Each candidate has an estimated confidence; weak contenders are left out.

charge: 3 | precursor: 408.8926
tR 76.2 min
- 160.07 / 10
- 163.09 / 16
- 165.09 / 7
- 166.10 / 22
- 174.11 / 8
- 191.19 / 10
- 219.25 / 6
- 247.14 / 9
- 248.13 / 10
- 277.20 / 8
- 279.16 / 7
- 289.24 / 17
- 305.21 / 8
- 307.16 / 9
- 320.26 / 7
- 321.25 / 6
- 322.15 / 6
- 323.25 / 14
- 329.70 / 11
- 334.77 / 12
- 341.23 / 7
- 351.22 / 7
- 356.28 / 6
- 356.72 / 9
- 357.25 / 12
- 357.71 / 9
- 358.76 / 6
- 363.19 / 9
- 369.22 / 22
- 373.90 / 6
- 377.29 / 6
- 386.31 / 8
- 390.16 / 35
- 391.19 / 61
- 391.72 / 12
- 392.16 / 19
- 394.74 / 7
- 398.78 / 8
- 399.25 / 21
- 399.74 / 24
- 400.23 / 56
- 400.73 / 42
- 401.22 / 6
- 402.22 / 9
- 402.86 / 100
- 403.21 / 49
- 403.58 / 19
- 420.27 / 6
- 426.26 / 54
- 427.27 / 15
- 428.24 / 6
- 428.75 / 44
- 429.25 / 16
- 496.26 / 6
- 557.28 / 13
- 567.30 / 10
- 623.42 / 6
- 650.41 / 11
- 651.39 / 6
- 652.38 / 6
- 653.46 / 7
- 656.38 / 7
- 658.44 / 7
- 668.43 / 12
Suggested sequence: [iTRAQ8plex]-VYTMGPPR (90%)
Modified residues: an iTRAQ 8-plex tag on the N-terminus
Elemental formula: C48[13C]7H89N14[15N]O14S
Monoisotopic mass: 1223.6639 Da
Error: -6.5 ppm
Matched intensity: 43%
Bond coverage: 4 of 7
Observed mass: 1223.656 Da
Order not fixed by the main ion series: V1-Y2, P6-R8
Explained peaks:
- 160.07 / 10 "?"
- 163.09 / 16 "?"
- 165.09 / 7 "?"
- 166.10 / 22 "?"
- 174.11 / 8 "?"
- 191.19 / 10 "?"
- 219.25 / 6 "?"
- 247.14 / 9 "?"
- 248.13 / 10 "?"
- 277.20 / 8 "?"
- 279.16 / 7 "y5(2+)"
- 289.24 / 17 "?"
- 305.21 / 8 "?"
- 307.16 / 9 "?"
- 320.26 / 7 "?"
- 321.25 / 6 "?"
- 322.15 / 6 "?"
- 323.25 / 14 "?"
- 329.70 / 11 "y6(2+)"
- 334.77 / 12 "?"
- 341.23 / 7 "?"
- 351.22 / 7 "y3-18"
- 356.28 / 6 "?"
- 356.72 / 9 "?"
- 357.25 / 12 "?"
- 357.71 / 9 "?"
- 358.76 / 6 "?"
- 363.19 / 9 "?"
- 369.22 / 22 "y3"
- 373.90 / 6 "?"
- 377.29 / 6 "?"
- 386.31 / 8 "?"
- 390.16 / 35 "?"
- 391.19 / 61 "b4-18(2+)"
- 391.72 / 12 "?"
- 392.16 / 19 "?"
- 394.74 / 7 "?"
- 398.78 / 8 "?"
- 399.25 / 21 "?"
- 399.74 / 24 "?"
- 400.23 / 56 "b4(2+)"
- 400.73 / 42 "?"
- 401.22 / 6 "?"
- 402.22 / 9 "?"
- 402.86 / 100 "parent-18(3+)"
- 403.21 / 49 "?"
- 403.58 / 19 "?"
- 420.27 / 6 "?"
- 426.26 / 54 "y4"
- 427.27 / 15 "y4 iso1"
- 428.24 / 6 "?"
- 428.75 / 44 "b5(2+)"
- 429.25 / 16 "?"
- 496.26 / 6 "?"
- 557.28 / 13 "y5"
- 567.30 / 10 "b2"
- 623.42 / 6 "?"
- 650.41 / 11 "b3-18"
- 651.39 / 6 "b3-18 iso1"
- 652.38 / 6 "?"
- 653.46 / 7 "?"
- 656.38 / 7 "?"
- 658.44 / 7 "y6"
- 668.43 / 12 "b3"

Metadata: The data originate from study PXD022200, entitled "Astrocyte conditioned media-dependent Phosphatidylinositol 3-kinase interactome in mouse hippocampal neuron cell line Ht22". The material is from Mus musculus. The sample: strain: Ht22; material: cells; extract: PI3K p85 immunoprecipitate; mixed channels: astrocyte conditioned media x3, cell-free media x3, blocking-peptide negative control. Enzymatic digestion was performed using trypsin. Tandem mass spectra were obtained on Orbitrap Fusion by means of CID fragmentation. Fragment m/z values are accurate only to about 0.5.